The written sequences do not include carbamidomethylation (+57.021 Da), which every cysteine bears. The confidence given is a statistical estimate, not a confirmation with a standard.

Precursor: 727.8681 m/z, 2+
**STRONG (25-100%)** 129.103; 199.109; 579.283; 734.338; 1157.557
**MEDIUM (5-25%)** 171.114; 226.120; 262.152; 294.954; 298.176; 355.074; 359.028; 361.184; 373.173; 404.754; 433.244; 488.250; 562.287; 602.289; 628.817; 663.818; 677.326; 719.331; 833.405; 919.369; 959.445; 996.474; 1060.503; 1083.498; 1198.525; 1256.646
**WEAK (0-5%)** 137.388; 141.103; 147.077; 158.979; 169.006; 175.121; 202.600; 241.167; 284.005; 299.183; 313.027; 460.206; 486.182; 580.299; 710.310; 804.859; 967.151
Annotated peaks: 175.121 = y1 +R; 262.152 = y2 +S; 488.250 = y4 +PE; 602.289 = y5 +N; 959.445 = y8 +QTQ; 1060.503 = y9 +T; 1157.557 = y10 +P; 579.283 = y10^2; 1256.646 = y11 +V; 628.817 = y11^2; 199.109 = b2 +TP; 298.176 = b3 +V; 171.114 = a2
Assignment: TPVPTQTQNPESR
Est. probability: 0.99
PTMs: none; Elemental formula: C60H99N19O23; Monoisotopic mass: 1453.7161 Da; Matched intensity: 49%

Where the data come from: The sample was sourced from Homo sapiens. Spectra were acquired by HCD fragmentation.